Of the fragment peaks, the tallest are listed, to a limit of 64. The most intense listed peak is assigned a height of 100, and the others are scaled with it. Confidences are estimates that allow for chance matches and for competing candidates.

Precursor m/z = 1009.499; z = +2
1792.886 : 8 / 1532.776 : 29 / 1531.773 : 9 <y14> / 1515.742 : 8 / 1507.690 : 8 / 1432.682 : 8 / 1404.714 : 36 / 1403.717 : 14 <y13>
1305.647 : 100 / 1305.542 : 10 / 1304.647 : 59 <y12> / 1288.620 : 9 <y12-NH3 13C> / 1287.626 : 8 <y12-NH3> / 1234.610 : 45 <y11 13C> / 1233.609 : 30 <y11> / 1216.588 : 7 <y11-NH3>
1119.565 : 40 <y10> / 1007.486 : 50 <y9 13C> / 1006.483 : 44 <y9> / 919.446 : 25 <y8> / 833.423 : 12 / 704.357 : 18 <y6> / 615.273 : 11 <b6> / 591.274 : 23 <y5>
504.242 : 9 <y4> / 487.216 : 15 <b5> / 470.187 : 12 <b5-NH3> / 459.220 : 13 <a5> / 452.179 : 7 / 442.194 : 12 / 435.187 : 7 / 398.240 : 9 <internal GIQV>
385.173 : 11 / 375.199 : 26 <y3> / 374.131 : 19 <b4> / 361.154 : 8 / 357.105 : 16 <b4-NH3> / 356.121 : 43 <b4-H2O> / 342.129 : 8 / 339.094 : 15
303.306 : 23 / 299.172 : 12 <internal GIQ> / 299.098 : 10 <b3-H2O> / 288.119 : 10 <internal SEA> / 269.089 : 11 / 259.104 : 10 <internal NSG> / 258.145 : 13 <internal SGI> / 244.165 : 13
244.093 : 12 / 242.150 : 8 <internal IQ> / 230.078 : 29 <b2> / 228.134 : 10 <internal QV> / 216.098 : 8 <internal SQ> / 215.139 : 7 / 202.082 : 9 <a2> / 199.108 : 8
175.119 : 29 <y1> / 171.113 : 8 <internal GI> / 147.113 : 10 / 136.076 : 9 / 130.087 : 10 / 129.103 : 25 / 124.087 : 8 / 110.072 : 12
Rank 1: DNSGIQVANLSSQLSEAER
Match confidence: 99%
Other possibilities: none
Mods: none; Chemical formula: C81H136N26O34; Explained intensity: 62%; From protein: Ciliary rootlet coiled-coil protein 2 (Crocc2, F6XLV1); Neutral mass: 2016.983 Da; Order not shown by the fragments: D1-N2, S3-G4, S12-Q13, A17-E18

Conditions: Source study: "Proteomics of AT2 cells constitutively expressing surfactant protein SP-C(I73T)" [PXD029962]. This sample is of Mus musculus origin. Sample conditions: strain: C57BL/6J; material: isolated lung alveolar type 2 cells; genotype: Sftpc I73T knock-in with Emc3 deletion in AT2 cells (I73T/CreERT;Emc3 flox/flox). Proteolytic enzyme: trypsin. Recorded with HCD fragmentation (instrument: Q Exactive HF).